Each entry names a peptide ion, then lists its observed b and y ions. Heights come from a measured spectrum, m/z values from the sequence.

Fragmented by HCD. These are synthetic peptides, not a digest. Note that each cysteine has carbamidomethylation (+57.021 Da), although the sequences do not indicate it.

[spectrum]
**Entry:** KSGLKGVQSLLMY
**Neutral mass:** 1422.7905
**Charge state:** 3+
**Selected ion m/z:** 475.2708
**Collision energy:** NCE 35
│ ProductMz │ INTENSITY │ annotation │
│ 137.081 │ 30 │ b3 2+ │
│ 182.081 │ 999 │ y1 │
│ 216.134 │ 20 │ b2 │
│ 313.122 │ 120 │ y2 │
│ 386.240 │ 60 │ b4 │
│ 399.745 │ 20 │ b8 2+ │
│ 443.261 │ 70 │ b9 2+ │
│ 499.803 │ 240 │ b10 2+ │
│ 514.335 │ 40 │ b5 │
│ 556.345 │ 100 │ b11 2+ │
│ 571.356 │ 20 │ b6 │
│ 621.866 │ 10 │ b12 2+ │
│ 670.425 │ 60 │ b7 │
│ 798.483 │ 60 │ b8 │
│ 885.515 │ 30 │ b9 │
│ 998.599 │ 80 │ b10 │
│ 1111.683 │ 40 │ b11 │

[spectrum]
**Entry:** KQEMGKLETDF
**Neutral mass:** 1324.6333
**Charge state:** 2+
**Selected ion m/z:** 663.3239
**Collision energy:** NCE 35
│ ProductMz │ INTENSITY │ annotation │
│ 166.086 │ 999 │ y1 │
│ 257.161 │ 571 │ b2 │
│ 281.113 │ 904 │ y2 │
│ 382.161 │ 285 │ y3 │
│ 386.203 │ 428 │ b3 │
│ 408.226 │ 95 │ b7 2+ │
│ 472.747 │ 190 │ b8 2+ │
│ 517.244 │ 285 │ b4 │
│ 523.271 │ 285 │ b9 2+ │
│ 574.265 │ 428 │ b5 │
│ 580.784 │ 761 │ b10 2+ │
│ 624.288 │ 95 │ y5 │
│ 702.360 │ 428 │ b6 │
│ 752.383 │ 143 │ y6 │
│ 809.404 │ 428 │ y7 │
│ 815.444 │ 238 │ b7 │
│ 940.444 │ 285 │ y8 │
│ 944.487 │ 285 │ b8 │
│ 1045.535 │ 48 │ b9 │
│ 1069.487 │ 333 │ y9 │
│ 1160.562 │ 48 │ b10 │
│ 1197.546 │ 95 │ y10 │

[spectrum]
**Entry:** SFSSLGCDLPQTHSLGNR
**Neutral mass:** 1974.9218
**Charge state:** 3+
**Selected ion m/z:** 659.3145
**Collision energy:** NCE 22
│ ProductMz │ INTENSITY │ annotation │
│ 235.108 │ 160 │ b2 │
│ 322.140 │ 50 │ b3 │
│ 409.172 │ 20 │ b4 │
│ 505.262 │ 150 │ y9 2+ │
│ 522.256 │ 40 │ b5 │
│ 546.299 │ 10 │ y5 │
│ 561.804 │ 100 │ y10 2+ │
│ 619.318 │ 80 │ y11 2+ │
│ 683.358 │ 10 │ y6 │
│ 699.333 │ 150 │ y12 2+ │
│ 727.844 │ 999 │ y13 2+ │
│ 784.386 │ 220 │ y14 2+ │
│ 827.902 │ 270 │ y15 2+ │
│ 871.418 │ 769 │ y16 2+ │
│ 1009.517 │ 50 │ y9 │

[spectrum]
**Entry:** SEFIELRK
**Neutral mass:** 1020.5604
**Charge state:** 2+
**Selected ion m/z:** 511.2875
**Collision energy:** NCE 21
│ ProductMz │ INTENSITY │ annotation │
│ 147.113 │ 70 │ y1 │
│ 217.082 │ 500 │ b2 │
│ 303.214 │ 40 │ y2 │
│ 329.716 │ 10 │ y5 2+ │
│ 364.150 │ 310 │ b3 │
│ 403.250 │ 999 │ y6 2+ │
│ 416.298 │ 130 │ y3 │
│ 438.235 │ 30 │ b7 2+ │
│ 467.771 │ 90 │ y7 2+ │
│ 477.234 │ 50 │ b4 │
│ 545.341 │ 390 │ y4 │
│ 606.277 │ 40 │ b5 │
│ 658.425 │ 380 │ y5 │
│ 805.493 │ 460 │ y6 │
│ 875.462 │ 80 │ b7 │

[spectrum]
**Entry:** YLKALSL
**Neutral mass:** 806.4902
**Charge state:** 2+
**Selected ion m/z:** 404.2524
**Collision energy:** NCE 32
│ ProductMz │ INTENSITY │ annotation │
│ 132.102 │ 999 │ y1 │
│ 219.134 │ 809 │ y2 │
│ 277.155 │ 210 │ b2 │
│ 332.218 │ 70 │ y3 │
│ 403.255 │ 40 │ y4 │
│ 405.250 │ 80 │ b3 │
│ 476.287 │ 450 │ b4 │
│ 531.350 │ 949 │ y5 │
│ 589.371 │ 160 │ b5 │
│ 644.434 │ 370 │ y6 │
│ 676.403 │ 130 │ b6 │

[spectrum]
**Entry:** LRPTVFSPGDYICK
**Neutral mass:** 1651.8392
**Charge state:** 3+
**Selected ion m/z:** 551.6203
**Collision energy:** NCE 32
│ ProductMz │ INTENSITY │ annotation │
│ 147.113 │ 140 │ y1 │
│ 270.192 │ 140 │ b2 │
│ 307.143 │ 420 │ y2 │
│ 357.719 │ 60 │ b6 2+ │
│ 401.235 │ 150 │ b7 2+ │
│ 420.228 │ 100 │ y3 │
│ 426.700 │ 999 │ y7 2+ │
│ 468.293 │ 140 │ b4 │
│ 470.216 │ 50 │ y8 2+ │
│ 567.361 │ 799 │ b5 │
│ 583.291 │ 190 │ y4 │
│ 698.318 │ 140 │ y5 │
│ 714.430 │ 569 │ b6 │
│ 755.339 │ 460 │ y6 │
│ 801.462 │ 509 │ b7 │
│ 852.392 │ 739 │ y7 │
│ 939.424 │ 160 │ y8 │

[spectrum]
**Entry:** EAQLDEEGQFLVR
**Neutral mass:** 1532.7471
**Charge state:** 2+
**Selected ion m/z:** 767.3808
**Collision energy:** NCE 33
│ ProductMz │ INTENSITY │ annotation │
│ 175.119 │ 280 │ y1 │
│ 201.087 │ 70 │ b2 │
│ 274.187 │ 180 │ y2 │
│ 329.146 │ 370 │ b3 │
│ 387.271 │ 150 │ y3 │
│ 442.230 │ 30 │ b4 │
│ 534.340 │ 190 │ y4 │
│ 557.257 │ 30 │ b5 │
│ 662.398 │ 70 │ y5 │
│ 686.299 │ 10 │ b6 │
│ 719.420 │ 579 │ y6 │
│ 848.462 │ 430 │ y7 │
│ 977.505 │ 519 │ y8 │
│ 1092.532 │ 999 │ y9 │
│ 1205.616 │ 569 │ y10 │
│ 1333.675 │ 50 │ y11 │

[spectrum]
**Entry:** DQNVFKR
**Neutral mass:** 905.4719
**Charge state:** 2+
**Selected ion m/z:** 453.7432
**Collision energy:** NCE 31
│ ProductMz │ INTENSITY │ annotation │
│ 175.119 │ 509 │ y1 │
│ 244.093 │ 509 │ b2 │
│ 275.179 │ 30 │ y4 2+ │
│ 303.214 │ 120 │ y2 │
│ 332.200 │ 100 │ y5 2+ │
│ 358.136 │ 220 │ b3 │
│ 396.230 │ 120 │ y6 2+ │
│ 450.282 │ 659 │ y3 │
│ 457.204 │ 70 │ b4 │
│ 549.351 │ 340 │ y4 │
│ 663.394 │ 999 │ y5 │

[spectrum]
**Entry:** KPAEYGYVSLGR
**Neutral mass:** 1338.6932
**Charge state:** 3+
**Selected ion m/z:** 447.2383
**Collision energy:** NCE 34
│ ProductMz │ INTENSITY │ annotation │
│ 175.119 │ 80 │ y1 │
│ 216.632 │ 10 │ y4 2+ │
│ 226.155 │ 30 │ b2 │
│ 232.140 │ 170 │ y2 │
│ 297.192 │ 20 │ b3 │
│ 345.224 │ 160 │ y3 │
│ 426.235 │ 50 │ b4 │
│ 432.257 │ 999 │ y4 │
│ 531.325 │ 280 │ y5 │
│ 589.298 │ 30 │ b5 │
│ 646.320 │ 260 │ b6 │
│ 694.388 │ 20 │ y6 │
│ 751.410 │ 10 │ y7 │
│ 809.383 │ 260 │ b7 │
│ 908.451 │ 10 │ b8 │

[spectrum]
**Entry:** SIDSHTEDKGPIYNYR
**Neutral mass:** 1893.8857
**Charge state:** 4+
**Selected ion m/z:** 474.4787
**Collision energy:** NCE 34
│ ProductMz │ INTENSITY │ annotation │
│ 175.119 │ 310 │ y1 │
│ 201.123 │ 230 │ b2 │
│ 338.182 │ 100 │ y2 │
│ 413.216 │ 290 │ y6 2+ │
│ 441.727 │ 90 │ y7 2+ │
│ 452.225 │ 330 │ y3 │
│ 498.244 │ 300 │ y12 3+ │
│ 505.775 │ 100 │ y8 2+ │
│ 527.255 │ 170 │ y13 3+ │
│ 563.288 │ 100 │ y9 2+ │
│ 565.597 │ 340 │ y14 3+ │
│ 603.292 │ 70 │ y15 3+ │
│ 615.289 │ 999 │ y4 │
│ 627.809 │ 50 │ y10 2+ │
│ 641.289 │ 30 │ b6 │
│ 678.333 │ 340 │ y11 2+ │
│ 728.373 │ 360 │ y5 │
│ 746.863 │ 50 │ y12 2+ │
│ 825.425 │ 340 │ y6 │
│ 847.892 │ 20 │ y14 2+ │
│ 882.447 │ 420 │ y7 │
│ 1125.569 │ 40 │ y9 │
│ 1254.611 │ 20 │ y10 │

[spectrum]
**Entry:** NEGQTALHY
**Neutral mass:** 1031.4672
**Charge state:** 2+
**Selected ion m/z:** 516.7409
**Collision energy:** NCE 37
│ ProductMz │ INTENSITY │ annotation │
│ 182.081 │ 60 │ y1 │
│ 244.093 │ 230 │ b2 │
│ 319.140 │ 999 │ y2 │
│ 432.224 │ 150 │ y3 │
│ 503.261 │ 120 │ y4 │
│ 604.309 │ 100 │ y5 │
│ 732.367 │ 10 │ y6 │
│ 789.389 │ 100 │ y7 │

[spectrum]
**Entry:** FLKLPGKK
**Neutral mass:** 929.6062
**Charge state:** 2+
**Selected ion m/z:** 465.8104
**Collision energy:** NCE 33
│ ProductMz │ INTENSITY │ annotation │
│ 147.113 │ 160 │ y1 │
│ 261.160 │ 100 │ b2 │
│ 275.208 │ 60 │ y2 │
│ 332.229 │ 60 │ y3 │
│ 335.734 │ 80 │ y6 2+ │
│ 389.255 │ 50 │ b3 │
│ 392.276 │ 80 │ y7 2+ │
│ 429.282 │ 999 │ y4 │
│ 502.339 │ 200 │ b4 │
│ 542.366 │ 370 │ y5 │
│ 670.461 │ 549 │ y6 │
│ 783.545 │ 120 │ y7 │

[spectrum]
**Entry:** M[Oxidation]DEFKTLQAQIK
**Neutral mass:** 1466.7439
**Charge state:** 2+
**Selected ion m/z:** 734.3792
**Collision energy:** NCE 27
│ ProductMz │ INTENSITY │ annotation │
│ 147.113 │ 481 │ y1 │
│ 260.197 │ 518 │ y2 │
│ 263.070 │ 592 │ b2 │
│ 388.255 │ 148 │ y3 │
│ 392.112 │ 814 │ b3 │
│ 459.293 │ 407 │ y4 │
│ 465.293 │ 111 │ y8 2+ │
│ 505.237 │ 111 │ b8 2+ │
│ 538.827 │ 185 │ y9 2+ │
│ 539.181 │ 333 │ b4 │
│ 540.755 │ 185 │ b9 2+ │
│ 587.351 │ 370 │ y5 │
│ 603.348 │ 407 │ y10 2+ │
│ 604.784 │ 444 │ b10 2+ │
│ 660.862 │ 111 │ y11 2+ │
│ 661.326 │ 111 │ b11 2+ │
│ 667.276 │ 111 │ b5 │
│ 700.435 │ 407 │ y6 │
│ 768.323 │ 148 │ b6 │
│ 801.483 │ 999 │ y7 │
│ 881.407 │ 111 │ b7 │
│ 929.578 │ 629 │ y8 │
│ 1009.466 │ 148 │ b8 │
│ 1076.646 │ 481 │ y9 │
│ 1080.503 │ 185 │ b9 │
│ 1205.689 │ 111 │ y10 │
│ 1208.562 │ 296 │ b10 │
│ 1320.716 │ 37 │ y11 │
│ 1321.646 │ 148 │ b11 │